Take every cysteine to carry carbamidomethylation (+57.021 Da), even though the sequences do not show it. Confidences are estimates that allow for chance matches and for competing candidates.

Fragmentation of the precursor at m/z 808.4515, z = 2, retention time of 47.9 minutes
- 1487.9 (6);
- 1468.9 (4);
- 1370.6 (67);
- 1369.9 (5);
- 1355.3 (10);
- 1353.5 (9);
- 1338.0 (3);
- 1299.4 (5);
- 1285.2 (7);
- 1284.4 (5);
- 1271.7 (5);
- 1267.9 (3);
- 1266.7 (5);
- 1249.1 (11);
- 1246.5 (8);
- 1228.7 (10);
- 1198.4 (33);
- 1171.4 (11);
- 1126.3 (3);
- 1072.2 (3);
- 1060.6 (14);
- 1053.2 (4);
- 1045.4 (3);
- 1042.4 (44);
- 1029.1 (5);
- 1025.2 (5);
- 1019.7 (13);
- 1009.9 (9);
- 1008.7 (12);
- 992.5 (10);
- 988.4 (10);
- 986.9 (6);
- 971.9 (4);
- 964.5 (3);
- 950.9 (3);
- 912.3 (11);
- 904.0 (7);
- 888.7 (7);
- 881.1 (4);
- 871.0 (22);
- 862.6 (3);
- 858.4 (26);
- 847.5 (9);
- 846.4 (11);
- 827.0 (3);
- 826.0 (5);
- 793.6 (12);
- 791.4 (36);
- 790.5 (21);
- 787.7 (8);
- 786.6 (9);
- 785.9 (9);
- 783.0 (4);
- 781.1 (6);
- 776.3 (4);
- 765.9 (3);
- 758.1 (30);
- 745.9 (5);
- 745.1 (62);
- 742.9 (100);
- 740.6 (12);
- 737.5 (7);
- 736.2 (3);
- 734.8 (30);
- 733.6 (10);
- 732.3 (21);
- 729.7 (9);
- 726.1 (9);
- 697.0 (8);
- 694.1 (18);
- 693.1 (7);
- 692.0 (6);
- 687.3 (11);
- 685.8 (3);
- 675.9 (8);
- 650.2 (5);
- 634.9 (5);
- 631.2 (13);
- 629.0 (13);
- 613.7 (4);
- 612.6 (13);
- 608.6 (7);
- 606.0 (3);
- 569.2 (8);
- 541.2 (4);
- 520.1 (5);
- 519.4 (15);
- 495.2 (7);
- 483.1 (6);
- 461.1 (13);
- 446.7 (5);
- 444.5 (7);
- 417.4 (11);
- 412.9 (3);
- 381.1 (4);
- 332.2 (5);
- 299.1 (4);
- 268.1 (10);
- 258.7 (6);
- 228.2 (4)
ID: M[Oxidation]AILEAILNGRTANL
Conf.: high
Alternatives: none
Mods: oxidation on M1
Monoisotopic mass: 1614.8763 Da
Precursor mass error: +7.5 ppm
Intensity explained: 40%
Bonds covered: 11 of 14
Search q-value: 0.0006
Species: Trichococcus patagoniensis
Order not fixed by the main ion series: A2-I3, A6-I7, G10-R11
Peak labels: 299.1 y3-18; 332.2 b3; 631.2 y6; 734.8 y14^2; 742.9 b14^2; 745.1 y7; 758.1 b7; 858.4 y8; 1042.4 y10; 1171.4 y11; 1198.4 b11; 1284.4 y12; 1299.4 b12; 1353.5 b13-17; 1370.6 b13

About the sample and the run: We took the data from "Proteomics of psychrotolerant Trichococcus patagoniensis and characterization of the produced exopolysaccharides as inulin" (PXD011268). The sample analysed here came from Trichococcus patagoniensis. The sample: strain: DSM 18806T; material: cells; treatment: growth at 0 °C; extract: French press lysate, in-gel tryptic digest; fraction: gel slice d. The protein sample was treated with trypsin for digestion. Run on LTQ Orbitrap, fragmented with CID. Low-resolution MS/MS; allow 0.5 m/z on fragment masses.